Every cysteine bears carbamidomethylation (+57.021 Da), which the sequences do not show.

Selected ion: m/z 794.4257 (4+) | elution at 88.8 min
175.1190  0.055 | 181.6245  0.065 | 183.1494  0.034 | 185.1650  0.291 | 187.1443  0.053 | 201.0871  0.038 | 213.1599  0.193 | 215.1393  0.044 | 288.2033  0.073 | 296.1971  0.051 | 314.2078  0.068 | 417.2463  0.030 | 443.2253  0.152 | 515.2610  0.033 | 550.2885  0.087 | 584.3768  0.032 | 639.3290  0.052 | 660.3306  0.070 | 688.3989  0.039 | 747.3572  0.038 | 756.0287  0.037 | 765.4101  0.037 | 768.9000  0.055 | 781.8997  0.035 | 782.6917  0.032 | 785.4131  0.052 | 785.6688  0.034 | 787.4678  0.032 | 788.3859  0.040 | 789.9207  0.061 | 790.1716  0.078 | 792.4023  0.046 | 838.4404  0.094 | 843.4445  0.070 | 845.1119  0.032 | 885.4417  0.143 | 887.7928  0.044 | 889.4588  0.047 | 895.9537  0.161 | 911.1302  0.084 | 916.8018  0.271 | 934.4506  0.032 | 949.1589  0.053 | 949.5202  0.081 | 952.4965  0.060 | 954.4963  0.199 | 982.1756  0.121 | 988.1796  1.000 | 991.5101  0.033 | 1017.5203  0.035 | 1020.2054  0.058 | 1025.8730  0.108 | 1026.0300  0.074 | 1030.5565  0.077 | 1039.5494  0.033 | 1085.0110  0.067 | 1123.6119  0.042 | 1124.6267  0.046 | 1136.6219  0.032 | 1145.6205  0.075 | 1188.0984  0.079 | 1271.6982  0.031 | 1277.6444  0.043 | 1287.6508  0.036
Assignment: VLTLSERPLDFLDLERPPPTPQNEEIR, probability 0.99
Theoretical neutral mass: 3173.6721 Da | Mass error: +0.5 ppm | Share of listed intensity explained: 71% | Bond coverage: 17 of 26 | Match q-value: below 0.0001 | Observed mass: 3173.674 Da | Stretches of unproven order: E6-D10, E15-R16, P17-T20, N23-E24
Matched peaks:
- 988.1796: y25+++
- 185.1650: a2+
- 916.8018: y23+++
- 954.4963: y24+++
- 213.1599: b2+
- 895.9537: y15++
- 443.2253: y7++
- 885.4417: y7+
- 1025.8730: y26+++
- 838.4404: y14++
- 949.5202: b16++
- 790.1716: parent-NH3++++
- 1145.6205: b20++
- 1026.0300: y17++
- 288.2033: y2+
- 660.3306: y5+
- 314.2078: b3+
- 789.9207: parent-H2O++++
- 952.4965: y16++
- 175.1190: y1+
- 187.1443: int. LT-CO
- 639.3290: y11++
- 296.1971: b3-H2O+
- 1124.6267: b10+
- 887.7928: y22+++
- 215.1393: int. LT
- 1277.6444: y11+
- 788.3859: y6+
- 781.8997: y13++
- 1017.5203: y17-NH3++
- 1136.6219: b20-H2O++
- 1271.6982: b11+
- 417.2463: y3+

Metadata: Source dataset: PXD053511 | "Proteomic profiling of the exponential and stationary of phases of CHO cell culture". The specimen is from Cricetulus griseus. Digestion of the proteins employed trypsin. Fragment spectra were generated by HCD and measured on Orbitrap Eclipse.